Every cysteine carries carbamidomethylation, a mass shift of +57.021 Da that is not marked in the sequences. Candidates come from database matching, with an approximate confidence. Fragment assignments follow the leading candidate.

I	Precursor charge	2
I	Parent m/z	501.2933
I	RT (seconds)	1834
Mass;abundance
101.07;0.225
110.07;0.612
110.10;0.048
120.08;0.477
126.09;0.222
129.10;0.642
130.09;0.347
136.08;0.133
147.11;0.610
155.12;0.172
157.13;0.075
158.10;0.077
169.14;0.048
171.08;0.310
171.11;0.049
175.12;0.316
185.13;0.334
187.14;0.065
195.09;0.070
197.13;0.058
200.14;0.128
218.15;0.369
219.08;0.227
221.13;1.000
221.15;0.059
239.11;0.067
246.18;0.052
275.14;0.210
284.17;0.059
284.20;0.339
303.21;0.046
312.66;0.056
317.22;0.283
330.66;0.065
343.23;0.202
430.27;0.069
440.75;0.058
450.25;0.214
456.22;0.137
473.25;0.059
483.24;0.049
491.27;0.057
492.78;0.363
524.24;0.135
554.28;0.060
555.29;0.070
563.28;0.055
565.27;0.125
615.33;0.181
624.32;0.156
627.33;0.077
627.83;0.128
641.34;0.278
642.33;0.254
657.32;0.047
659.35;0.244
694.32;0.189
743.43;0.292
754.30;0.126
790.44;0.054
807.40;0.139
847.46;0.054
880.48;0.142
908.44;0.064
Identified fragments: [(147.11, "y1"), (246.18, "y2"), (343.23, "y3"), (430.27, "y4"), (790.44, "y7"), (847.46, "y8"), (155.12, "b1"), (473.25, "b4"), (659.35, "b6"), (129.10, "y1-H2O"), (130.09, "y1-NH3"), (456.22, "b4-NH3"), (555.29, "b5-NH3"), (641.34, "b6-H2O"), (642.33, "b6-NH3"), (492.78, "precursor-NH3²⁺"), (120.08, "imm. F")]
Candidates, best first:
1) [Delta:H(2)C(2)]-KGNFVSPVK | 0.90
Modified residues: an acetaldehyde adduct on the N-terminus
Calculated monoisotopic mass: 1000.5706 Da
Precursor error: +1.5 ppm
Share of listed intensity explained: 34%
Bond coverage: 7 of 8
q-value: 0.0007
Protein: Pro-cathepsin H (CTSH, P09668)
Position in protein: 125-133
Species: Homo sapiens
Observed mass: 1000.572 Da
Order not shown by the fragments: N3-F4

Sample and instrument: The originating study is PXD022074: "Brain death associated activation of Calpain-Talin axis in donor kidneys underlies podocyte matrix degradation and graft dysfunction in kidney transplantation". Sampled organism(s): Homo sapiens. Experimental condition: run type: fraction series; material: kidney cortex biopsy, pooled; fraction: gel slice 19. The peptides come from proteins digested with trypsin. Spectra from Q Exactive HF.